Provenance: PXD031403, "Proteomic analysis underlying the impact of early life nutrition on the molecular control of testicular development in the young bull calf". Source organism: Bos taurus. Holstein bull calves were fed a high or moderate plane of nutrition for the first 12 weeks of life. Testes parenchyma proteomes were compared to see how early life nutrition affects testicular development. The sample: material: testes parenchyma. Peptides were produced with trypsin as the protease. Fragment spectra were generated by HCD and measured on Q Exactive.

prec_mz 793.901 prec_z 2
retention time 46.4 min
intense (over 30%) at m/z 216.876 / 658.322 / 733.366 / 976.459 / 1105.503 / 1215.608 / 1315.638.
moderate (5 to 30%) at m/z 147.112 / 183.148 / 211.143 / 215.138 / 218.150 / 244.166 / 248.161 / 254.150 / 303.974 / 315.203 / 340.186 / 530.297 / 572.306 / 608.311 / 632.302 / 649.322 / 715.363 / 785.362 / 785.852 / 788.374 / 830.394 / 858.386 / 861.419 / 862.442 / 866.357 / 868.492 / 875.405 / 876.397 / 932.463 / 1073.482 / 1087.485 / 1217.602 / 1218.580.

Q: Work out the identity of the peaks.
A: 147.112 [y1] | 218.150 [y2] | 572.306 [y5] | 788.374 [y7] | 875.405 [y8] | 976.459 [y9] | 1105.503 [y10] | 1218.580 [y11] | 1315.638 [y12] | 658.322 [y12++] | 858.386 [y8-NH3] | 1087.485 [y10-H2O] | 649.322 [y12-H2O++] | 254.150 [b3-H2O] | 244.166 [a3] | 183.148 [internal-LP-CO] | 211.143 [internal-LP] | 340.186 [internal-PLE]

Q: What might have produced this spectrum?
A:
  ASLPLETSESPQEAK (confidence 99%)